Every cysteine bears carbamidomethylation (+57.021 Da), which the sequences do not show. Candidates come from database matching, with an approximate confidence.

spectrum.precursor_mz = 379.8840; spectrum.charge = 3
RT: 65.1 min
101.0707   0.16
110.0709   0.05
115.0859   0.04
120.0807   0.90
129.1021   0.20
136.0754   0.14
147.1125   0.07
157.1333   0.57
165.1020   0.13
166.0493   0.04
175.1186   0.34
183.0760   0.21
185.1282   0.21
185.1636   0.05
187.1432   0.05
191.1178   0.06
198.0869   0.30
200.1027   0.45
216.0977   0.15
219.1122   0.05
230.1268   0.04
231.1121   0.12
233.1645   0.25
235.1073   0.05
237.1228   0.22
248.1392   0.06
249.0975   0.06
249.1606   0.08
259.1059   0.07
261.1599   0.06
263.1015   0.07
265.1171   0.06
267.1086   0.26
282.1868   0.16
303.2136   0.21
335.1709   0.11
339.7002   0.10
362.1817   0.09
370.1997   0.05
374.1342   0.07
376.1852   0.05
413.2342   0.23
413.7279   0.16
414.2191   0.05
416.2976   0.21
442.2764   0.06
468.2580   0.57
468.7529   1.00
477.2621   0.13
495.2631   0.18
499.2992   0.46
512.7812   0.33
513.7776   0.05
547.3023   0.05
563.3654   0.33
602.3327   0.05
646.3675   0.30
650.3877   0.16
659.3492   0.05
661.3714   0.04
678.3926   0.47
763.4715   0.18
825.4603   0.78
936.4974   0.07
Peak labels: 175.1186 is y1 | 303.2136 is y2 | 416.2976 is y3 | 563.3654 is y4 | 282.1868 is y4^2 | 678.3926 is y5 | 339.7002 is y5^2 | 825.4603 is y6 | 413.2342 is y6^2 | 477.2621 is y7^2 | 512.7812 is y8^2 | 185.1282 is b2 | 661.3714 is y5-NH3 | 936.4974 is y7-NH3 | 468.2580 is y7-H2O^2 | 468.7529 is y7-NH3^2 | 157.1333 is a2 | 200.1027 is int. AQ | 233.1645 is int. FL-CO | 235.1073 is int. FD-CO | 261.1599 is int. FL | 263.1015 is int. FD | 376.1852 is int. DFL | 101.0707 is immonium Q | 120.0807 is immonium F
Top candidate: LAQFDFLKR
P(correct): 0.99
Close rivals: nothing close
Modified residues: none
Theoretical neutral mass: 1136.6342 Da
Matched intensity: 63%
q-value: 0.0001
Neutral mass: 1136.630 Da
Order not shown by the fragments: none

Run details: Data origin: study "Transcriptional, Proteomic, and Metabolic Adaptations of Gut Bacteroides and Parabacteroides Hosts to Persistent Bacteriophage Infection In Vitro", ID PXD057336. The protease here was trypsin. Which instrument and fragmentation? Orbitrap Exploris 480 and HCD.